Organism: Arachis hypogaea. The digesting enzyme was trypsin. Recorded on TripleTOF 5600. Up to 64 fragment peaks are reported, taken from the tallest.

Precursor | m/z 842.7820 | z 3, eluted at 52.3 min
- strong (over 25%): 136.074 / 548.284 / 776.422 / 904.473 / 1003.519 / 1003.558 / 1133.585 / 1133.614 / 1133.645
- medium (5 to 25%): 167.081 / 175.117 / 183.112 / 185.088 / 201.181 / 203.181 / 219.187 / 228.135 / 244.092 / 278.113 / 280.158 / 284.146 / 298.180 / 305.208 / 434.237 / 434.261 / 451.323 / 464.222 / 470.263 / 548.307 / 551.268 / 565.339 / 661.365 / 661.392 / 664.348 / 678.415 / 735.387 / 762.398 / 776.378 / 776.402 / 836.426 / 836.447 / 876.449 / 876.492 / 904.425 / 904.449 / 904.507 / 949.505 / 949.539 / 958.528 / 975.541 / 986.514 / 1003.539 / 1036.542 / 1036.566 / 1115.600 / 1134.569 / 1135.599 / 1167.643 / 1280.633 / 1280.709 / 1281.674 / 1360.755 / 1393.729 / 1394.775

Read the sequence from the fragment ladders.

The 3+ precursor ion, m/z 842.7820, has neutral mass 2525.324 Da.

y ions read from the C-terminal end; the starting point is water plus a proton (19.018):
y1 175.117: +156.099 = R
y? 464.222: +289.105 = an open gap
y? 551.268: +87.046 = S
y? 664.348: +113.080 = L/I
y? 735.387: +71.039 = A
y? 836.426: +101.039 = T
y? 949.505: +113.079 = L/I
y? 1036.542: +87.037 = S
y? 1133.585: +97.043 = P
Mass difference, last y ion to MH+: 1392.75 = an open gap

Reading the b ions from the N-terminus, with a proton (1.007) as the start:
b1 434.261: +433.254 = E with the terminal +304.21
b2 548.307: +114.046 = N
b3 661.392: +113.085 = L/I
b4 776.402: +115.010 = D
b5 904.473: +128.071 = Q
b6 1003.539: +99.066 = V
b8 1280.633: +277.094 = a gap that fits N + Y (order open)
b9 1393.729: +113.096 = L/I

From these steps alone: (+304.21)-ENLDQV<277.094>LPSLTALS<289.105>R. Read L as L or I.

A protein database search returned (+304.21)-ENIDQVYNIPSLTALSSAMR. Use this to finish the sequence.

277.094 = YN (calculated 277.106)
289.105 = SAM (calculated 289.110)
The peptide's calculated mass is 2525.310 Da.

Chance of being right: 99%
Ions assigned: 904.473: b5, 136.074: immonium Y, 1133.585: y11, 836.426: y8, 548.307: b2, 434.261: b1, 661.392: b3, 551.268: y5, 776.402: b4, 175.117: y1, 735.387: y7, 664.348: y6, 1115.600: y11-H2O, 975.541: a6, 1280.633: b8, 470.263: internal PSLTA, 986.514: b6-NH3, 464.222: y4, 1393.729: b9, 1003.539: b6, 762.398: y14++, 1036.542: y10, 949.505: y9